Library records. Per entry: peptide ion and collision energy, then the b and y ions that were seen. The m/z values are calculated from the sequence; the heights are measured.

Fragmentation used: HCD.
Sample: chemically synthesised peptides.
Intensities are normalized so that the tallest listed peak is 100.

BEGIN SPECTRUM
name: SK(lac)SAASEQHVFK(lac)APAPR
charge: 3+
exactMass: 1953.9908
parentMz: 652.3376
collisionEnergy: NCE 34
m/z	relative abundance	Ion
175.12	21	y1
272.17	12	y2
288.16	48	b2
375.19	27	b3
440.26	32	y4
511.30	31	y5
547.81	10	y9^2
711.41	16	y6
719.88	16	y12^2
755.39	37	y13^2
790.91	21	y14^2
834.43	81	y15^2
858.48	100	y7
957.55	61	y8
1094.61	42	y9
1222.67	15	y10
END SPECTRUM

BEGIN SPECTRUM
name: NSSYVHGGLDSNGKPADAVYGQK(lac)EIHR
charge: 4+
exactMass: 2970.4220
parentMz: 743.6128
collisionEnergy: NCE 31
m/z	relative abundance	Ion
156.59	8	y2^2
175.12	85	y1
202.08	41	b2
213.13	1	y3^2
277.66	5	y4^2
289.11	8	b3
312.18	31	y2
377.71	4	y5^2
401.22	17	y9^3
425.26	27	y3
441.74	5	y6^2
452.18	13	b4
458.22	1	b9^2
470.25	37	y7^2
519.27	25	y13^3
551.79	65	y8^2
554.30	44	y4
616.27	1	b12^2
618.99	3	y16^3
636.84	17	y10^2
644.78	6	b13^2
686.34	1	y18^3
688.30	7	b6
694.35	15	y11^2
708.83	8	b14^2
729.87	4	y12^2
745.33	9	b7
754.42	30	y5
762.05	30	y21^3
778.40	100	y13^2
792.87	2	b16^2
807.74	41	y22^3
840.76	7	y23^3
842.44	2	y14^2
882.48	33	y6
885.91	13	b18^2
887.42	3	b25^3
915.43	8	b9
935.44	27	b19^2
939.50	82	y7
953.13	6	y26^3
971.49	2	y17^2
1030.46	24	b10
1045.48	5	b21^2
1085.55	5	y19^2
1102.56	35	y8
1109.51	13	b22^2
1117.49	4	b11
1142.57	6	y21^2
1231.53	6	b12
1272.67	2	y10
1274.09	1	b24^2
1288.56	11	b13
1555.79	12	y13
END SPECTRUM

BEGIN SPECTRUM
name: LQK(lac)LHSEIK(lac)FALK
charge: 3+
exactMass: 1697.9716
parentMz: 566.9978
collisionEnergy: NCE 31
m/z	relative abundance	Ion
147.11	73	y1
239.65	1	y4^2
242.15	36	b2
260.20	39	y2
331.23	11	y3
339.71	1	y5^2
346.71	12	b5^2
442.27	13	b3
454.75	6	b7^2
478.30	24	y4
511.29	9	b8^2
572.82	25	y9^2
611.35	8	b9^2
629.36	13	y10^2
678.42	22	y5
692.41	1	b5
729.42	100	y11^2
779.44	3	b6
791.50	16	y6
793.45	33	y12^2
908.48	10	b7
920.55	12	y7
1007.58	27	y8
1021.57	6	b8
1144.64	13	y9
1221.68	1	b9
1257.72	1	y10
1439.79	1	b11
END SPECTRUM

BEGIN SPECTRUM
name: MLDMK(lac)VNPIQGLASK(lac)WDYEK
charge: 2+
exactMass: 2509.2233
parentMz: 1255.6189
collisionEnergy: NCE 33
m/z	relative abundance	Ion
147.11	34	y1
245.13	16	b2
276.16	11	y2
360.16	100	b3
439.22	36	y3
554.25	24	y4
691.32	22	b5
740.33	45	y5
940.44	15	y6
1027.47	34	y7
1098.51	27	y8
1268.62	41	y10
1606.81	30	y13
END SPECTRUM

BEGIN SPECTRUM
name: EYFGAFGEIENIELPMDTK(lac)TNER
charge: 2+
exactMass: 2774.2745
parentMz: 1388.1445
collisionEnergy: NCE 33
m/z	relative abundance	Ion
175.12	6	y1
293.11	5	b2
304.16	3	y2
418.20	5	y3
440.18	2	b3
497.20	3	b4
519.25	7	y4
568.24	6	b5
715.31	3	b6
719.37	5	y5
772.33	3	b7
820.42	32	y6
901.37	5	b8
935.44	7	y7
1014.46	3	b9
1066.48	2	y8
1143.50	1	b10
1163.54	100	y9
1276.62	26	y10
1370.63	2	b12
1405.66	29	y11
1518.75	9	y12
1632.79	10	y13
1761.83	9	y14
1874.92	5	y15
END SPECTRUM

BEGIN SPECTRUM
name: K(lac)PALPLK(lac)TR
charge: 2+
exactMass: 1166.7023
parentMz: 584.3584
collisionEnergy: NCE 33
m/z	relative abundance	Ion
175.12	20	y1
276.17	1	y2
298.18	10	b2
343.71	5	y5^2
369.21	40	b3
400.26	3	y6^2
476.28	2	y3
482.30	12	b4
484.30	12	y8^2
589.37	3	y4
686.42	100	y5
799.50	21	y6
870.54	36	y7
967.59	43	y8
END SPECTRUM

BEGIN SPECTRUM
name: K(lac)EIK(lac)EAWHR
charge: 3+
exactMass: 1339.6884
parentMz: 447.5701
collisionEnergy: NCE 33
m/z	relative abundance	Ion
156.59	9	y2^2
175.12	100	y1
249.63	6	y3^2
285.15	9	y4^2
312.18	78	y2
322.19	4	b4^2
330.17	67	b2
386.71	3	b5^2
443.25	45	b3
449.73	30	y6^2
498.26	88	y3
506.27	16	y7^2
569.29	80	y4
570.79	3	y8^2
643.37	13	b4
698.34	91	y5
772.41	6	b5
898.45	47	y6
END SPECTRUM

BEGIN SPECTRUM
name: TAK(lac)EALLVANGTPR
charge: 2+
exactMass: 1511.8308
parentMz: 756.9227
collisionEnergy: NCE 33
m/z	relative abundance	Ion
173.09	7	b2
175.12	9	y1
272.17	16	y2
373.21	41	b3
430.24	11	y4
502.25	14	b4
544.28	21	y5
573.29	16	b5
615.32	69	y6
670.88	1	y12^2
686.37	12	b6
714.39	89	y7
799.46	5	b7
827.47	100	y8
898.52	2	b8
940.56	71	y9
969.56	1	b9
1011.59	91	y10
1140.63	87	b11
1140.64	87	y11
1340.75	15	y12
END SPECTRUM

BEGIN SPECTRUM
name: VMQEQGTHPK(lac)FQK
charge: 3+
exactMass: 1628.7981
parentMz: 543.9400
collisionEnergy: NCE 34
m/z	relative abundance	Ion
147.11	19	y1
231.12	17	b2
275.17	9	y2
359.17	4	b3
360.21	8	y5^2
422.24	20	y3
428.74	6	y6^2
479.26	1	y7^2
488.22	1	b4
507.77	12	y8^2
571.80	7	y9^2
604.79	1	b10^2
622.36	10	y4
636.32	20	y10^2
700.35	14	y11^2
719.41	100	y5
765.87	19	y12^2
856.47	17	y6
957.52	6	y7
1014.54	26	y8
1142.60	7	y9
1271.64	8	y10
END SPECTRUM

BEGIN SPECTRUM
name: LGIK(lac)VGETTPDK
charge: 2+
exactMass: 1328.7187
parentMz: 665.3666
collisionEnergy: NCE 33
m/z	relative abundance	Ion
147.11	84	y1
171.11	15	b2
262.14	7	y2
284.20	11	b3
359.19	88	y3
460.24	16	y4
484.31	20	b4
523.77	14	y9^2
561.29	12	y5
580.31	6	y10^2
583.38	3	b5
690.33	10	y6
747.35	100	y7
846.42	82	y8
1046.54	55	y9
1159.62	6	y10
1216.64	17	y11
END SPECTRUM

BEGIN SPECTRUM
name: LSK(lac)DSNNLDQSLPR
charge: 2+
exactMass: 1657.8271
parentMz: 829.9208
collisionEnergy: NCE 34
m/z	relative abundance	Ion
175.12	40	y1
201.12	9	b2
272.17	100	y2
385.26	20	y3
401.24	6	b3
472.29	28	y4
516.27	12	b4
600.35	56	y5
715.37	50	y6
828.46	37	y7
831.38	6	b7
942.50	39	y8
944.47	4	b8
1056.54	32	y9
1143.58	78	y10
1258.60	94	y11
1458.72	15	y12
1545.75	4	y13
END SPECTRUM

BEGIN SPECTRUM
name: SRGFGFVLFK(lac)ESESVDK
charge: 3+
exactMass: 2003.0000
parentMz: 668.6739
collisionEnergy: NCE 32
m/z	relative abundance	Ion
147.11	15	y1
262.14	20	y2
361.21	12	y3
448.24	64	y4
497.24	4	y8^2
505.25	4	b5
577.28	3	y5
627.32	7	y10^2
652.32	75	b6
664.31	100	y6
751.39	77	b7
793.36	42	y7
864.47	34	b8
929.45	2	b16^2
993.47	39	y8
1011.54	48	b9
1140.54	44	y9
1253.63	4	y10
END SPECTRUM

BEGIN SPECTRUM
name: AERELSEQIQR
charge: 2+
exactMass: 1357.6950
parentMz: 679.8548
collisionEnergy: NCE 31
m/z	relative abundance	Ion
175.12	100	y1
201.09	19	b2
300.16	3	b5^2
303.18	7	y2
357.19	18	b3
416.26	8	y3
472.23	8	b8^2
486.23	11	b4
528.77	5	b9^2
544.32	30	y4
579.81	43	y9^2
599.31	12	b5
673.36	12	y5
686.35	8	b6
760.39	22	y6
815.39	19	b7
873.48	16	y7
943.45	15	b8
1002.52	26	y8
1056.53	12	b9
1184.59	15	b10
END SPECTRUM

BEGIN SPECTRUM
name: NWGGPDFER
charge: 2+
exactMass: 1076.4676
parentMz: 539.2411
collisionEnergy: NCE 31
m/z	relative abundance	Ion
175.12	18	y1
301.13	20	b2
304.16	6	y2
332.16	9	y5^2
358.15	4	b3
360.67	4	y6^2
389.18	1	y7^2
415.17	1	b4
451.23	13	y3
482.22	1	y8^2
566.26	8	y4
627.25	1	b6
663.31	12	y5
720.33	20	y6
777.35	100	y7
963.43	2	y8
END SPECTRUM